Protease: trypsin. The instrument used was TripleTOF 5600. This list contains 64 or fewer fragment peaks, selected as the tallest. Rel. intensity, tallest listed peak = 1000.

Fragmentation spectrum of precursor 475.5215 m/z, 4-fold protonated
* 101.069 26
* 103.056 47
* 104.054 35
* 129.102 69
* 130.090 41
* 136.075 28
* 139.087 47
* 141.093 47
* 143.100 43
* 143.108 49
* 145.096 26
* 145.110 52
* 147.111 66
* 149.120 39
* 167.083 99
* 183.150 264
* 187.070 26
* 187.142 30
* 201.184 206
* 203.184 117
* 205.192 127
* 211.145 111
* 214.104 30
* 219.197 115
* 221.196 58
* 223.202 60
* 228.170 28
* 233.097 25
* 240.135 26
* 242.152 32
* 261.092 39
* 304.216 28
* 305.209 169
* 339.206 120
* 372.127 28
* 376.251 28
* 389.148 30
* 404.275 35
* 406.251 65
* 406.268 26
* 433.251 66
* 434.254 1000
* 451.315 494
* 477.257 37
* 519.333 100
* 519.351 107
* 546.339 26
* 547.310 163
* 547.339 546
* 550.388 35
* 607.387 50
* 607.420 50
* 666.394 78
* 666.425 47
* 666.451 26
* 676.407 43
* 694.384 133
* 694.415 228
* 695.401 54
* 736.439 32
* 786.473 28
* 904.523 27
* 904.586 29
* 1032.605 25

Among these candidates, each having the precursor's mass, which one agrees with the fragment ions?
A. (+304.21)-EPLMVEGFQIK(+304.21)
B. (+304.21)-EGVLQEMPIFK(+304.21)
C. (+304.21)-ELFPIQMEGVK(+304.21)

C; (+304.21)-ELFPIQMEGVK(+304.21). b and y ions matched in the spectrum: 2 for A, 2 for B and 8 for C.

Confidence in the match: 99%
Assignments:
* 451.315 = y1
* 550.388 = y2
* 607.420 = y3
* 736.439 = y4
* 434.254 = b1
* 547.339 = b2
* 694.415 = b3
* 1032.605 = b6
* 676.407 = b3-H2O
* 406.268 = a1
* 519.351 = a2
* 666.425 = a3
* 183.150 = internal-PI-CO
* 187.070 = internal-EG
* 211.145 = internal-PI
* 233.097 = internal-ME-CO
* 242.152 = internal-IQ
* 261.092 = internal-ME
* 339.206 = internal-PIQ
* 389.148 = internal-QME
* 104.054 = imm(M)